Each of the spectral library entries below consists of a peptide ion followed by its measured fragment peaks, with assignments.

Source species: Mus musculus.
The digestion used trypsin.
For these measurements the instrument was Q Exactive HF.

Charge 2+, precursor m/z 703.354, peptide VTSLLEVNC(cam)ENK
101.071, 7 / 102.055, 9 "immonium E" / 110.072, 4 / 128.107, 20
129.102, 16 "y1-18" / 130.086, 4 "y1-17" / 136.075, 13 / 147.113, 10 "y1"
155.118, 4 / 159.113, 4 / 171.076, 7 / 173.128, 60 "a2"
175.119, 9 / 183.113, 26 "b2-18" / 199.180, 4 / 201.123, 59 "b2"
203.103, 9 / 204.133, 15 / 215.139, 7 "internal-LE-28" / 228.134, 7
231.097, 10 / 243.134, 10 "internal-LE" / 252.134, 26 / 261.155, 14 "y2"
270.144, 56 "b3-18" / 275.081, 4 "internal-NC(cam)" / 282.181, 9 / 284.160, 20 "internal-TSL-18"
288.156, 10 "b3" / 296.197, 8 "internal-SLL-18" / 302.171, 11 "internal-TSL" / 303.203, 4
314.208, 8 "internal-SLL" / 355.235, 8 / 356.218, 4 "internal-LLE" / 373.244, 9 "a4"
383.227, 19 "b4-18" / 401.238, 9 "b4" / 404.121, 4 "internal-NC(cam)E" / 415.255, 10 "internal-TSLL"
417.220, 8 / 519.149, 4 / 530.302, 10 / 550.226, 19 "y4"
629.371, 11 / 643.358, 4 "b6" / 647.245, 8 "y5-17" / 664.271, 50 "y5"
730.416, 10 / 763.337, 63 "y6" / 802.404, 9 / 803.414, 17
874.371, 16 "y7-18" / 889.442, 4 / 890.444, 10 / 892.381, 100 "y7"
976.465, 9 / 977.473, 18 / 1005.466, 80 "y8" / 1088.501, 9
1105.534, 8 / 1118.546, 18 "y9" / 1205.579, 47 "y10" / 1306.626, 9 "y11"
Estimated confidence: 0.99

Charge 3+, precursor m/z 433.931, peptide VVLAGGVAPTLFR
97.416, 17 / 98.985, 12 / 110.072, 26 / 120.081, 43 "immonium F"
129.103, 14 / 147.113, 25 / 171.149, 87 "a2" / 175.119, 42 "y1"
185.128, 10 "internal-LA" / 185.164, 8 / 199.144, 43 "b2" / 199.181, 8
233.164, 10 / 257.163, 12 / 285.155, 29 "internal-AGGV" / 317.189, 38 "y5^2+"
351.201, 10 / 398.238, 13 / 497.308, 28 "b6" / 521.309, 9
536.320, 48 "y4" / 574.295, 11 / 598.332, 8 / 615.358, 8 "y5-18"
633.371, 100 "y5" / 668.382, 44 / 686.396, 10 "y6-18" / 704.409, 35 "y6"
917.516, 14 "y9"
Estimated confidence: 0.99

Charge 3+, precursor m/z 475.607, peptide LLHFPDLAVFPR
110.072, 31 "immonium H" / 120.082, 67 "immonium F" / 143.118, 14 / 172.108, 7
175.119, 47 "y1" / 210.149, 11 / 228.160, 15 / 251.152, 9 "internal-LH"
255.146, 29 "y2-17" / 261.155, 9 / 272.172, 35 "y2" / 285.135, 27 "internal-HF"
364.233, 50 "b3" / 398.221, 14 "internal-LHF" / 419.242, 82 "y3" / 426.216, 8
483.315, 9 / 497.213, 10 "internal-HFPD" / 511.302, 29 "b4" / 518.308, 100 "y4"
589.347, 40 "y5" / 610.292, 12 / 723.375, 28 "b6" / 724.390, 8
836.470, 25 "b7" / 907.507, 12 "b8"
Estimated confidence: 0.99

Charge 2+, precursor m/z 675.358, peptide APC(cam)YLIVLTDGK
101.071, 35 / 102.055, 21 / 110.072, 68 / 115.087, 21
120.081, 100 / 123.113, 19 / 129.102, 89 "y1-18" / 130.086, 26 "y1-17"
133.043, 70 "immonium C(cam)" / 136.076, 80 "immonium Y" / 141.102, 80 "a2" / 147.113, 34 "y1"
158.093, 21 / 169.097, 23 "b2" / 175.090, 22 / 175.119, 91
183.149, 27 / 185.165, 30 "internal-IV-28" / 200.141, 20 / 201.123, 70
204.134, 84 "y2" / 211.144, 25 / 213.161, 23 "internal-IV" / 215.138, 21 "internal-LT"
226.119, 19 / 227.175, 23 "internal-LI" / 258.090, 31 "internal-PC(cam)" / 258.146, 27
319.160, 23 "y3" / 321.154, 19 / 329.128, 58 "b3" / 420.206, 23 "y4"
421.154, 21 "internal-PC(cam)Y" / 533.295, 64 "y5" / 534.237, 22 "internal-PC(cam)YL" / 631.335, 21 "y11-17^2+"
632.360, 69 "y6" / 639.839, 27 "y11^2+" / 745.442, 90 "y7" / 752.393, 58
858.527, 93 "y8" / 1021.582, 73 "y9" / 1181.622, 32 "y10"
Estimated confidence: 0.99

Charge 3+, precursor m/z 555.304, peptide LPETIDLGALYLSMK
119.049, 3 / 120.081, 20 / 129.102, 19 "y1-18" / 130.086, 12 "y1-17"
136.066, 3 / 136.076, 60 "immonium Y" / 143.082, 3 / 143.118, 3 "internal-LG-28"
147.113, 28 "y1" / 157.133, 11 "internal-AL-28" / 171.113, 3 "internal-LG" / 183.148, 5 "a2"
185.128, 4 "internal-AL" / 187.144, 4 "internal-TI-28" / 201.123, 10 "internal-LS" / 211.143, 4 "b2"
215.139, 4 "internal-TI" / 227.102, 17 "internal-PE" / 242.149, 5 "internal-LGA" / 249.159, 34 "internal-LY-28"
277.155, 26 "internal-LY" / 278.153, 28 "y2" / 286.138, 4 "internal-DLG" / 310.139, 16 "internal-PET-18"
314.152, 3 / 328.150, 18 "internal-PET" / 330.167, 5 "internal-TID" / 346.176, 12 "internal-YLS-18"
364.186, 22 "internal-YLS" / 365.185, 58 "y3" / 377.711, 3 "y6^2+" / 395.231, 3
405.212, 4 "internal-GALY" / 413.239, 3 / 423.224, 22 "b4-18" / 441.239, 17
460.259, 4 "y4-18" / 470.260, 5 / 478.269, 55 "y4" / 492.245, 6
526.322, 5 / 538.250, 6 / 595.343, 4 / 605.328, 3
614.395, 4 / 623.314, 4 / 641.331, 100 "y5" / 669.345, 70 "b6"
708.349, 4 / 722.375, 3 / 726.360, 3 / 754.416, 47 "y6"
797.410, 6 / 800.495, 6 / 811.454, 4 "a8" / 821.440, 6 "b8-18"
825.448, 15 "y7" / 839.450, 13 "b8" / 882.475, 27 "y8" / 892.470, 11 "b9-18"
897.551, 16 / 910.482, 6 "b9" / 1417.441, 3
Estimated confidence: 0.99